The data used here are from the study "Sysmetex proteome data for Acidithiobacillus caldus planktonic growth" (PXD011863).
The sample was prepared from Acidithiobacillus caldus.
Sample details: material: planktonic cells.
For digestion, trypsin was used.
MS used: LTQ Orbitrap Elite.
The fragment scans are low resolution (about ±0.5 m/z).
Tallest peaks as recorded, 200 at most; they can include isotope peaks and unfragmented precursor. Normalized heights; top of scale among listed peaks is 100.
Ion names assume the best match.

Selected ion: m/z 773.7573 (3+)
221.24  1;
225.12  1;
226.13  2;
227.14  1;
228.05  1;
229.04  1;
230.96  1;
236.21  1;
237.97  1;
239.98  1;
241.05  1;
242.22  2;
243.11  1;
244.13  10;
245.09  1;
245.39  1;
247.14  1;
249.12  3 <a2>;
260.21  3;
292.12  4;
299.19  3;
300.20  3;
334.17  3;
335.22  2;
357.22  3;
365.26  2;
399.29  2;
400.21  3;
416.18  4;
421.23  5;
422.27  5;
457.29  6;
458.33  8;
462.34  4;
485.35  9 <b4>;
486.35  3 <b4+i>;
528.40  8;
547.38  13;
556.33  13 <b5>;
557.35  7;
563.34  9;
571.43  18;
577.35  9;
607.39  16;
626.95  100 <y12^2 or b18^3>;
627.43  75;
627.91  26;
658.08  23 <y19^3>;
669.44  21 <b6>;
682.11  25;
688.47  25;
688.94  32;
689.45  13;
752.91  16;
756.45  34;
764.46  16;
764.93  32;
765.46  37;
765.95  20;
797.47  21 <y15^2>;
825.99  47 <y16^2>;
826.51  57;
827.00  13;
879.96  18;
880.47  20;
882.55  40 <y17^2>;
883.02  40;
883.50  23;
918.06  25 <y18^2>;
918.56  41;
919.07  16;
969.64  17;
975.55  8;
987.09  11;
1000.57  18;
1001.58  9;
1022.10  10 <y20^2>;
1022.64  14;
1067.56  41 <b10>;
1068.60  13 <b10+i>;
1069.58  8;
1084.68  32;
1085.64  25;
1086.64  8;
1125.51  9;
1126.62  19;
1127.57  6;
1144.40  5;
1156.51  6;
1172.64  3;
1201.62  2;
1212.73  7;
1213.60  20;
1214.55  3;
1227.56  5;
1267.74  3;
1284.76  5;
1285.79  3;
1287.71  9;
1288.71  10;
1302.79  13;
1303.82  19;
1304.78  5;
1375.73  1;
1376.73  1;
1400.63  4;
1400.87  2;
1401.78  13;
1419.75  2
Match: YLAHALGPEDIRVNAVSAGPIR - 0.90
Elemental formula: C103H167N31O30
Explained intensity: 26%
Backbone bonds with an ion: 7 of 21
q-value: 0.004
Taxon: Acidithiobacillus caldus
Precursor neutral mass: 2318.250 Da